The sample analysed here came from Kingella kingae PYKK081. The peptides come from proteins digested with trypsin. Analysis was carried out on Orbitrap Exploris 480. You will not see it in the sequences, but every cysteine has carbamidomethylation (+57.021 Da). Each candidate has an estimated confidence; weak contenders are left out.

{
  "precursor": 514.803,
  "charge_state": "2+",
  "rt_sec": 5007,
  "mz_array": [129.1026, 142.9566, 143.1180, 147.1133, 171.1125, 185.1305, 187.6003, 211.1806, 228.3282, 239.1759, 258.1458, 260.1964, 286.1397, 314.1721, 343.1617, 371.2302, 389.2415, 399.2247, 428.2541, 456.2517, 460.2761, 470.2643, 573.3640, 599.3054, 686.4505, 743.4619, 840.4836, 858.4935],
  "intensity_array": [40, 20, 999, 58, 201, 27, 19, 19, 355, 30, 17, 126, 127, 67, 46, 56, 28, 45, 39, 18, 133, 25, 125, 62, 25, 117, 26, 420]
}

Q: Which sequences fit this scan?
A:
- GIDGLIAELK, secure

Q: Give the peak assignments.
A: y1-H2O (129.1026), a2 (143.1180), y1 (147.1133), b2 (171.1125), internal IA (185.1305), a3 (258.1458), y2 (260.1964), b3 (286.1397), internal IAE (314.1721), b4 (343.1617), y3-H2O (371.2302), y3 (389.2415), internal IDGL (399.2247), a5 (428.2541), b5 (456.2517), y4 (460.2761), y5 (573.3640), y6 (686.4505), y7 (743.4619), y8-H2O (840.4836), y8 (858.4935)

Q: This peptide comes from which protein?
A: Probable phospholipid-binding protein mlaC (mlaC, A0AAX2J1H2), residues 191 to 200.